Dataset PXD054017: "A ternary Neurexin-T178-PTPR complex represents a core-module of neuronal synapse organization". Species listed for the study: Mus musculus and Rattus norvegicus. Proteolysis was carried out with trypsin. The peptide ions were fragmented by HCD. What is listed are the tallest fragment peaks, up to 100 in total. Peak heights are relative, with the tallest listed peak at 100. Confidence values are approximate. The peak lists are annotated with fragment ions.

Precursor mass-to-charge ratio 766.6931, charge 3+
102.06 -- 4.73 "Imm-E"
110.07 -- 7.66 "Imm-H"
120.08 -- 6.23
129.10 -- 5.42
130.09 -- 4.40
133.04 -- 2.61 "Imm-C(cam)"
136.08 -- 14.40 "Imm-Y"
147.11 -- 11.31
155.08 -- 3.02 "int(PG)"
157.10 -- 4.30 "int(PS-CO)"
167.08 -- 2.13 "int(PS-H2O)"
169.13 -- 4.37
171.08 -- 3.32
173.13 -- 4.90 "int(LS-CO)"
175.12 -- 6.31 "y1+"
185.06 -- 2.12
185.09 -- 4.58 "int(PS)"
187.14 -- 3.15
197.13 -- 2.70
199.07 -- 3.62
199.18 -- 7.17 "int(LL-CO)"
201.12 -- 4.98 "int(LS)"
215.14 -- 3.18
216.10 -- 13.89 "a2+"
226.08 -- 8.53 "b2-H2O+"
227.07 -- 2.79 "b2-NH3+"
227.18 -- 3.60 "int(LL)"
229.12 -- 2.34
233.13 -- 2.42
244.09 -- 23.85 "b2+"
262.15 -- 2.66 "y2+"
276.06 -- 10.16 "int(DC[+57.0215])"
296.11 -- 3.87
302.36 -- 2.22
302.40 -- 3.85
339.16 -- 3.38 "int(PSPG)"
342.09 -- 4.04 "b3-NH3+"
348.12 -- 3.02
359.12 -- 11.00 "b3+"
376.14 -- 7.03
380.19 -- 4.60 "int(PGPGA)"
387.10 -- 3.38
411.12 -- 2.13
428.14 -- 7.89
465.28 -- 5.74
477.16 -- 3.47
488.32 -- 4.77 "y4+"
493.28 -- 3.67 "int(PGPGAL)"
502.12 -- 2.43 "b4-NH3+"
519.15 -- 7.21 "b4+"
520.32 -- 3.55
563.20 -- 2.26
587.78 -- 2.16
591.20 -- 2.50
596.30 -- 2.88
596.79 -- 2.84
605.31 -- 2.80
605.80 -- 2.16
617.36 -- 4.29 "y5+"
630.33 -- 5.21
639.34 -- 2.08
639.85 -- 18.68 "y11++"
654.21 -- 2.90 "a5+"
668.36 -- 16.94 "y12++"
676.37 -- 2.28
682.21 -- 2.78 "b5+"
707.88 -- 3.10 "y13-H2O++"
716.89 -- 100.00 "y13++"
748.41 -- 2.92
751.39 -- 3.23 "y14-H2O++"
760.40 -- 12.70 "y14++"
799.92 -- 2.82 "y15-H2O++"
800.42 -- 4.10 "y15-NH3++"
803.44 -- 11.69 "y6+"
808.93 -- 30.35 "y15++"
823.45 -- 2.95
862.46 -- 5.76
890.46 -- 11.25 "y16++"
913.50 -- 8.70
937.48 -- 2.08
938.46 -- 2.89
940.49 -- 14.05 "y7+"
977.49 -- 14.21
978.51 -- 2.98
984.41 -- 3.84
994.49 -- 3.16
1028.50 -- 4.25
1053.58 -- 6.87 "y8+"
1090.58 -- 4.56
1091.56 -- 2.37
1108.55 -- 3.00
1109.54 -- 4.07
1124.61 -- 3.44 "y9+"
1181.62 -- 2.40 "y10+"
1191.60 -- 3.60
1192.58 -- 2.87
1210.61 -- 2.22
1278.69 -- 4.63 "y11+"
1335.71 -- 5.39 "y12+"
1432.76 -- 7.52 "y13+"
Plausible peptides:
1. NEDC[+57.0215]YPSPGPGALHWELLSR (confidence 0.99)
Mods: carbamidomethylation on C4 | Chemical formula: C101H148N28O32S | Share of listed intensity explained: 68% | Bonds covered: 17 of 19 | Source protein: Adenylate cyclase type 9 (Adcy9, P51830) | Precursor neutral mass: 2297.057 Da